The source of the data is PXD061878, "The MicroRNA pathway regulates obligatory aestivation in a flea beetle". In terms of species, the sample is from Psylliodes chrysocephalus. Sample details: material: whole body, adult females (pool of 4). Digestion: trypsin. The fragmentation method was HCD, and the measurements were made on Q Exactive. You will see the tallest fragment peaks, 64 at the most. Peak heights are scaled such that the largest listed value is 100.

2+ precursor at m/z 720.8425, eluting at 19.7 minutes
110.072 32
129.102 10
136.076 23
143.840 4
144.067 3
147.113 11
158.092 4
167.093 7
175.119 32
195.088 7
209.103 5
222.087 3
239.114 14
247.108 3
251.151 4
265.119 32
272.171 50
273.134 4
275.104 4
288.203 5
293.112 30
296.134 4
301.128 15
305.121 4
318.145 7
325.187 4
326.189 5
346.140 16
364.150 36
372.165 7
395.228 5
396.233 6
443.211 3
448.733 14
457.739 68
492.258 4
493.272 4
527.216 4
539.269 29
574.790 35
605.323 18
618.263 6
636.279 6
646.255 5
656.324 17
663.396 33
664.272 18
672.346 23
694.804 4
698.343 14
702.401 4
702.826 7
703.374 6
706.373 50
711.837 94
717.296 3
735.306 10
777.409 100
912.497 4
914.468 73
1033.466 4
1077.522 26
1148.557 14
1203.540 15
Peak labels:
175.119: y1 +R
605.323: y5
706.373: y6 +T
777.409: y7 +A
914.468: y8 +H
457.739: y8(2+)
1077.522: y9 +Y
539.269: y9(2+)
1148.557: y10 +A
574.790: y10(2+)
656.324: y11(2+) +Y
293.112: b2 +EY
364.150: b3 +A
527.216: b4 +Y
664.272: b5 +H
735.306: b6 +A
158.092: y1-NH3
448.733: y8-H2O(2+)
275.104: b2-H2O
346.140: b3-H2O
646.255: b5-H2O
717.296: b6-H2O
265.119: a2
636.279: a5
711.837: precursor-H2O(2+)
209.103: internal HA
273.134: internal YH-CO
301.128: internal YH
372.165: internal AYH
110.072: immonium H
136.076: immonium Y
Peptide call: EYAYHATSTLER (0.98)
Modifications: none | Formula: C63H93N17O22 | Calculated mass: 1439.6681 Da | Precursor mass error: +1.6 ppm | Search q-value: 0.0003 | Taxon: Psylliodes chrysocephalus | Measured neutral mass: 1439.670 Da